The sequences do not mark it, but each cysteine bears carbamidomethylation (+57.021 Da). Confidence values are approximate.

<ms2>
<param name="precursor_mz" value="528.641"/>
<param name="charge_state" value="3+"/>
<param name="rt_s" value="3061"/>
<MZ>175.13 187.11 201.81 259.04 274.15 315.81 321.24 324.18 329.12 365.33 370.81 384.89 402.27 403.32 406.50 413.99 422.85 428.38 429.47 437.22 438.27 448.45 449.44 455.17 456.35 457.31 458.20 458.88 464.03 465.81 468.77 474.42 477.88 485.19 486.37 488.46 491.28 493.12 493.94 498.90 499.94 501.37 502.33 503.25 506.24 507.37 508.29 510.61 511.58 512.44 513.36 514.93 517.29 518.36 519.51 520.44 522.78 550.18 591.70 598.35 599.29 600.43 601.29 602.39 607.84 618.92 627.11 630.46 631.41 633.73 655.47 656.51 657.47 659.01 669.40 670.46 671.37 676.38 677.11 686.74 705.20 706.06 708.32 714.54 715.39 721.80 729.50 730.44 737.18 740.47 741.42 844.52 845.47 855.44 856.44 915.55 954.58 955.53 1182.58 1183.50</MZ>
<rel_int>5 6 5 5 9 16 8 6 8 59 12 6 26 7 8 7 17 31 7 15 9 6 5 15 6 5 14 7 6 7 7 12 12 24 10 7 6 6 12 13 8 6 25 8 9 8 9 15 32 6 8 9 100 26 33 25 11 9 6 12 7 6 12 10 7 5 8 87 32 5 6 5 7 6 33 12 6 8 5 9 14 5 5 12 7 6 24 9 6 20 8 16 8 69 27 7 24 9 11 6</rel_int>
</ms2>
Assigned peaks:
175.13  y1 +R
274.15  y2 +V
402.27  y3 +K
517.29  y4 +D
630.46  y5 +L
315.81  y5 2+
729.50  y6 +V
365.33  y6 2+
844.52  y7 +D
422.85  y7 2+
915.55  y8 +A
458.20  y8 2+
493.94  y9 2+ +A
607.84  y11 2+ +DL
657.47  y12 2+ +V
485.19  b5
598.35  b6 +L
669.40  b7 +A
740.47  b8 +A
370.81  b8 2+
855.44  b9 +D
428.38  b9 2+
954.58  b10 +V
477.88  b10 2+
1182.58  b12 +LD
522.78  prec-H2O 3+
403.32  y3 isotope
486.37  b5 isotope
518.36  y4 isotope
631.41  y5 isotope
670.46  b7 isotope
730.44  y6 isotope
741.42  b8 isotope
845.47  y7 isotope
856.44  b9 isotope
955.53  b10 isotope
1183.50  b12 isotope
Best match: GGRVDLAADVLDKVR (confidence 99%)
Share of listed intensity explained: 59%
Backbone bonds with an ion: 12 of 14
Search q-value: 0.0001
Order not shown by the fragments: G1-R3

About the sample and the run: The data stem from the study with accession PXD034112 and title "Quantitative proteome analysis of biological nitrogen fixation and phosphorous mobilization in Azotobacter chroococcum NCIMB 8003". The sample: organism: Azotobacter chroococcum; strain: NCIMB 8003; material: cells. Protease: trypsin. The mass spectrometer used was Orbitrap Fusion, with CID as the fragmentation method. Low-resolution MS/MS; allow 0.5 m/z on fragment masses.